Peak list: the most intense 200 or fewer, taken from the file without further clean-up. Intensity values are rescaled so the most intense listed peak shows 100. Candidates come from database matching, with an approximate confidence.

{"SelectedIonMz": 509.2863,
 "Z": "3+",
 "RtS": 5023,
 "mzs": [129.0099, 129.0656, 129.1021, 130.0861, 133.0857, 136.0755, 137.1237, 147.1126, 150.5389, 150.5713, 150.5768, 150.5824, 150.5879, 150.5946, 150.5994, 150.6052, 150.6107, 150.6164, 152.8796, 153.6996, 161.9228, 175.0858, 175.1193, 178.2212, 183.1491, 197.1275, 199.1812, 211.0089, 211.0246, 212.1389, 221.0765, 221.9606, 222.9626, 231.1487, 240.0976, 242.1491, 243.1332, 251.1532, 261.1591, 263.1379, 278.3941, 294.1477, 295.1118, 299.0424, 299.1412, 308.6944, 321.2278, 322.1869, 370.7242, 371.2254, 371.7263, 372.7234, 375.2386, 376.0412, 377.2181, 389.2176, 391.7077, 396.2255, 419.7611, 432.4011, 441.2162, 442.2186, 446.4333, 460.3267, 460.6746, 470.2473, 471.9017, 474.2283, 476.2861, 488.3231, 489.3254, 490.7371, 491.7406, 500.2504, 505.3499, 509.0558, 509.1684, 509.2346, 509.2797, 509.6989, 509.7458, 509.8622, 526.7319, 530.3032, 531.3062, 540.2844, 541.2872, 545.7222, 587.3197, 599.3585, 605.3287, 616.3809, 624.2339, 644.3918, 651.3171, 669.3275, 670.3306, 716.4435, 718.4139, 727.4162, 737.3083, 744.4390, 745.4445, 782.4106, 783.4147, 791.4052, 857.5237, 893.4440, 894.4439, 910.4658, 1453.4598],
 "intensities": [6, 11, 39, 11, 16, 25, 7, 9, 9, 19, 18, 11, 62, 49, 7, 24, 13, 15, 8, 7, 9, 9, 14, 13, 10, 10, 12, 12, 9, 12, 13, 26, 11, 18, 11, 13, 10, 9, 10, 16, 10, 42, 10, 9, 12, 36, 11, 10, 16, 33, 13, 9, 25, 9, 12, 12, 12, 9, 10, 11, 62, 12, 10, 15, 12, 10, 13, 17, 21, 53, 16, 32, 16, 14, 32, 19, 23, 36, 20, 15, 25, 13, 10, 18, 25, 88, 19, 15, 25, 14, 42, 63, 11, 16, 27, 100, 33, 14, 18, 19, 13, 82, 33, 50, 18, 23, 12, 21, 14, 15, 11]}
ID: KVFLQQLEVFM(+15.99)K
Estimated probability: 0.99
PTMs: oxidation on M11
Formula: C72H116N16O18S
Error: -0.2 ppm
Explained intensity: 47%
Backbone bonds with an ion: 9 of 11
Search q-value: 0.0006
Organism: Homo sapiens
Residues whose order the peaks leave open: K1-F3
Marked peaks:
| m/z | ion |
|---|---|
| 147.1126 | y1 |
| 294.1477 | y2 |
| 441.2162 | y3 |
| 540.2844 | y4 |
| 669.3275 | y5 |
| 782.4106 | y6 |
| 391.7077 | y6 2+ |
| 910.4658 | y7 |
| 375.2386 | b3 |
| 488.3231 | b4 |
| 616.3809 | b5 |
| 308.6944 | b5 2+ |
| 744.4390 | b6 |
| 372.7234 | b6 2+ |
| 857.5237 | b7 |
| 129.1021 | y1-H2O |
| 130.0861 | y1-NH3 |
| 377.2181 | y3-CH4SO |
| 476.2861 | y4-CH4SO |
| 605.3287 | y5-CH4SO |
| 651.3171 | y5-H2O |
| 718.4139 | y6-CH4SO |
| 893.4440 | y7-NH3 |
| 599.3585 | b5-NH3 |
| 727.4162 | b6-NH3 |
| 460.3267 | a4 |
| 716.4435 | a6 |
| 389.2176 | internal FLQ |
| 442.2186 | y3 iso1 |
| 489.3254 | b4 iso1 |
| 541.2872 | y4 iso1 |
| 670.3306 | y5 iso1 |
| 745.4445 | b6 iso1 |
| 783.4147 | y6 iso1 |
| 894.4439 | y7-NH3 iso1 |

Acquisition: This one is from Homo sapiens. The study characterizes the extracellular matrix of primary liver cancers (hepatocellular carcinoma and cholangiocarcinoma) by decellularizing tumor and adjacent liver tissue and profiling the matrix proteome, alongside mechanical testing. Tumor and adjacent non-tumor matrix scaffolds from patients were analyzed by label-free proteomics, some with repeat injections. Protease: trypsin. Data were collected with HCD fragmentation on Orbitrap Fusion Lumos.